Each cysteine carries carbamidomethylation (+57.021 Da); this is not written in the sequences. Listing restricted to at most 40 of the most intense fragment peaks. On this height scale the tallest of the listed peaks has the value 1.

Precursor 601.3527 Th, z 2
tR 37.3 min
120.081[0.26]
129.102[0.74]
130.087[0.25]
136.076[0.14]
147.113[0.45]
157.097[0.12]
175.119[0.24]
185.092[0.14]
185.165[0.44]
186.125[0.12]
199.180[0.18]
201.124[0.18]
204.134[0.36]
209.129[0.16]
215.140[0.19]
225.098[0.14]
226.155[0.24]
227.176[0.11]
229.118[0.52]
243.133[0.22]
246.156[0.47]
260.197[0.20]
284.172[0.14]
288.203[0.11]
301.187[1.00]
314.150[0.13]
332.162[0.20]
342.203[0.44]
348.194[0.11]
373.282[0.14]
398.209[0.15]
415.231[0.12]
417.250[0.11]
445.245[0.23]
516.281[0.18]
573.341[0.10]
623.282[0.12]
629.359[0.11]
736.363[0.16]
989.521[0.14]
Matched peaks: y1 (147.113); y2 (204.134); y3 (301.187); y4 (415.231); y5 (516.281); y6 (629.359); b2 (226.155); b5 (573.341); y1-H2O (129.102); y1-NH3 (130.087); y2-H2O (186.125); b2-NH3 (209.129); PSF-H2O internal (314.150); PSF internal (332.162); SFL internal (348.194); PSFL internal (445.245); imm. F (120.081)
First choice: KPSFLITNPGK
Confidence: 99%
Mass error: +3.5 ppm
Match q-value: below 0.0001
Residues the ladder does not order: K1-P2, S3-L5

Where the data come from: Organisms in this study: Candida albicans and Proteus mirabilis HI4320. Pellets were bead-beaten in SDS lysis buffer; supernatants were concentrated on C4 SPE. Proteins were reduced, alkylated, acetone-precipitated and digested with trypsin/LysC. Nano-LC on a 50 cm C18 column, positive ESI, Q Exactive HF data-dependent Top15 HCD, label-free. Conditions of this sample: strain: HI4320; medium: KBM cell culture medium; treatment: none (unconditioned medium); time: 5 h. Proteolytic enzyme: trypsin. The peptides were measured on Q Exactive HF.